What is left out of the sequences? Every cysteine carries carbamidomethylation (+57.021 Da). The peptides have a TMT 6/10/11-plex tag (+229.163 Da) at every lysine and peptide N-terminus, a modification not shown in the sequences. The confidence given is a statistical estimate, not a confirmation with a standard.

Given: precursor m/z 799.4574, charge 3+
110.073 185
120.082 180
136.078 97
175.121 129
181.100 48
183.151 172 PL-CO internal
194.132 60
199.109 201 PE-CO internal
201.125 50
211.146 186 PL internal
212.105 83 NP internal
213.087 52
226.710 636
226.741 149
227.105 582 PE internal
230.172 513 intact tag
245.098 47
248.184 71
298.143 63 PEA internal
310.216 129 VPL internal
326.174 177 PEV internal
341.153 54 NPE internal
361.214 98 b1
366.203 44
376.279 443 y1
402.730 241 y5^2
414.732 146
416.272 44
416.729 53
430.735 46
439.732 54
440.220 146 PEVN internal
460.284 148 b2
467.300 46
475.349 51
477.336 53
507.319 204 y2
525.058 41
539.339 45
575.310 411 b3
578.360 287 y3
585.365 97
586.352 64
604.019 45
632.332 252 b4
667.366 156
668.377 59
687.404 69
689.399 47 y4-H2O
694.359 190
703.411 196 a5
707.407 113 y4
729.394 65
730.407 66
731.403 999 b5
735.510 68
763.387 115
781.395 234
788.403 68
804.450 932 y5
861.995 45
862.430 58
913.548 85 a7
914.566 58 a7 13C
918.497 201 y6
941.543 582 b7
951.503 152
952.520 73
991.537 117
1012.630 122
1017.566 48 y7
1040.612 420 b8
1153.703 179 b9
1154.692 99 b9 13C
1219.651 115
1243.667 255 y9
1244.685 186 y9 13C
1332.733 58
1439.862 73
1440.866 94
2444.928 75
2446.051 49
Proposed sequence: MVDGVPLVIPEVNPEAMK
Confidence in the match: almost certain, 99%
Modifications: only the fixed ones
Elemental formula: C102[13C]8H184N22[15N]2O30S2
Intensity explained: 65%
Bonds covered: 15 of 17
Measured neutral mass: 2395.350 Da

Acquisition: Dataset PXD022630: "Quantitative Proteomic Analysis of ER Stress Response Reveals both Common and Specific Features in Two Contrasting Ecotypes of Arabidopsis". Sample: Arabidopsis thaliana. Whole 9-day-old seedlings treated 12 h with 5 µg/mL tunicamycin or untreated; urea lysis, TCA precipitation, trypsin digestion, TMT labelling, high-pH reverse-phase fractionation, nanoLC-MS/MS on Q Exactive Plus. Experimental condition: material: whole seedlings. Proteins were proteolysed with trypsin. Acquired with HCD fragmentation.